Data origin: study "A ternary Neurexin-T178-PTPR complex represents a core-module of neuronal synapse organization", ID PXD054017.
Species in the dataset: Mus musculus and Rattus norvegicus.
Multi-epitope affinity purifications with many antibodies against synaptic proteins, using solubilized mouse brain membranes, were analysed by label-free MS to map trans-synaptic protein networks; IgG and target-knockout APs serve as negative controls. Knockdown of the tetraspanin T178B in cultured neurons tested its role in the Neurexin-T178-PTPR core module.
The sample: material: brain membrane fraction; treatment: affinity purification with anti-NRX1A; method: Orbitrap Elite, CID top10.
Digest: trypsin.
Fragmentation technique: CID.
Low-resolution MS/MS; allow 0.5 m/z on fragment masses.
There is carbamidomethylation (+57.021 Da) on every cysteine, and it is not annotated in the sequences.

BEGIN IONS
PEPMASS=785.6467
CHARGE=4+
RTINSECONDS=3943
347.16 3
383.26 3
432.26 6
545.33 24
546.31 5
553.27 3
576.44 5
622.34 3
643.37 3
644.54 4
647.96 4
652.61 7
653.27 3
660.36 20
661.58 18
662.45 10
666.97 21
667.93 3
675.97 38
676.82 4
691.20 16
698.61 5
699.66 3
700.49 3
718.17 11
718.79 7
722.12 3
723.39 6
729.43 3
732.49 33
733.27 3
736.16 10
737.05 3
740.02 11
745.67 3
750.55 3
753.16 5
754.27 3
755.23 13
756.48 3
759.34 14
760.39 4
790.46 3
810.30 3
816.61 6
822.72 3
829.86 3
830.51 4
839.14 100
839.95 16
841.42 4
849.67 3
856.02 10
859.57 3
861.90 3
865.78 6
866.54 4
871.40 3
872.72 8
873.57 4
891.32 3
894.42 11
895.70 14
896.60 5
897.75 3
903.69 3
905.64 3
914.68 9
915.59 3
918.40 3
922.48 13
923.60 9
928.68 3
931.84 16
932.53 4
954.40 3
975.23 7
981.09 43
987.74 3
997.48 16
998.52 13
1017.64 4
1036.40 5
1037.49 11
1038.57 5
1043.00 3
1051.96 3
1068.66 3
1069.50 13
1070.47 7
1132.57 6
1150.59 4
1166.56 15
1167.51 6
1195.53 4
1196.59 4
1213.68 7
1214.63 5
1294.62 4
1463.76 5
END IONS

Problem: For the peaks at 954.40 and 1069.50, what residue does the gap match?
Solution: Between the peaks lies a gap of 115.10, matching aspartate (D), for which the residue mass is 115.03.

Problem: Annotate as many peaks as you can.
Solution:
| m/z | ion |
|---|---|
| 432.26 | y4 |
| 545.33 | y5 |
| 660.36 | y6 |
| 759.34 | y7 |
| 922.48 | y8 |
| 1037.49 | y9 |
| 1166.56 | y10 |
| 1294.62 | y11 |
| 755.23 | y13(2+) |
| 790.46 | y14(2+) |
| 839.14 | y15(2+) |
| 895.70 | y16(2+) |
| 691.20 | y19(3+) |
| 856.02 | y23(3+) |
| 894.42 | y24(3+) |
| 931.84 | y25(3+) |
| 981.09 | y26(3+) |
| 347.16 | b3 |
| 841.42 | b7 |
| 954.40 | b8 |
| 1069.50 | b9 |
| 1213.68 | b11 |
| 675.97 | b12(2+) |
| 1463.76 | b13 |
| 732.49 | b13(2+) |
| 740.02 | b20(3+) |
| 1195.53 | b11-H2O |
| 914.68 | b17-H2O(2+) |
| 546.31 | y5+i |
| 760.39 | y7+i |
| 1038.57 | y9+i |
| 1070.47 | b9+i |
| 1167.51 | y10+i |

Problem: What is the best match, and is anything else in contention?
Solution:
1. AQFLDHEIDGSHLPALTKEDYVDLGVTR, 99%

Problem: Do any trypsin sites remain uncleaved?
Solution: Missed cleavage count: 1; located after K18.